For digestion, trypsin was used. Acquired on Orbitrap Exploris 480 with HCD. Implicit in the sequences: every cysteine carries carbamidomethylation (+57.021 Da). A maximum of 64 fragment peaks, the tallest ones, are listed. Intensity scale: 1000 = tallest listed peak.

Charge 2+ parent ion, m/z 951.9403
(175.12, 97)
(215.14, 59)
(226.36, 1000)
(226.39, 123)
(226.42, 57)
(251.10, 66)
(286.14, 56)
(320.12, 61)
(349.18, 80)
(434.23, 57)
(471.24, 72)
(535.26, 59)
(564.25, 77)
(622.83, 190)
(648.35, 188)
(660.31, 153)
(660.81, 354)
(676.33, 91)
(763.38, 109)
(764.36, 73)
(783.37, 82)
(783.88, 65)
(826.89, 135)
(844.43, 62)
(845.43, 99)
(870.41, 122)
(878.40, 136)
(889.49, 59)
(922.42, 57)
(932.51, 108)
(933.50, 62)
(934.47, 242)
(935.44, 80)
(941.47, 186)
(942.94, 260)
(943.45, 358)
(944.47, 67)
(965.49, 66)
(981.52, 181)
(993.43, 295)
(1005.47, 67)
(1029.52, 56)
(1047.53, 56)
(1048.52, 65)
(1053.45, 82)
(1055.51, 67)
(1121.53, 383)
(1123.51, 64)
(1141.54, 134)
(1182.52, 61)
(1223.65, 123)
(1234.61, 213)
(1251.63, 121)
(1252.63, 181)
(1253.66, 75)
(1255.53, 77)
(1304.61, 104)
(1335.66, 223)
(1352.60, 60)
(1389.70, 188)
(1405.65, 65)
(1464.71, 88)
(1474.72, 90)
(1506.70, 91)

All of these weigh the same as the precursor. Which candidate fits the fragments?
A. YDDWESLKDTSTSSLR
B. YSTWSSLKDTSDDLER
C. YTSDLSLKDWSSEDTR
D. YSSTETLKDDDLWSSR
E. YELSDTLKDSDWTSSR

Option: D; peptide: YSSTETLKDDDLWSSR. The b and y ions that match come to 2 for A, 4 for B, 3 for C, 16 for D and 3 for E.

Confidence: very high, 99%
Peak annotations: y1 175.12, y3 349.18, y4 535.26, y5 648.35, y6 763.38, y7 878.40, y8 993.43, y9 1121.53, y10 1234.61, y11 1335.66, y12 1464.71, y13(2+) 783.37, y14(2+) 826.89, y15(2+) 870.41, b2 251.10, b11 1255.53, b3-H2O 320.12, p-H2O(2+) 942.94, p-H2O(2+) M+1 943.45
Probably co-isolated: HGGSPQPLATTPLSQEPVNPPSEASPTR, 3+, precursor 951.48. Ions: b6 564.25, b9 845.43, y9 941.47, b11 1047.53, y10 1055.51, y12 1251.63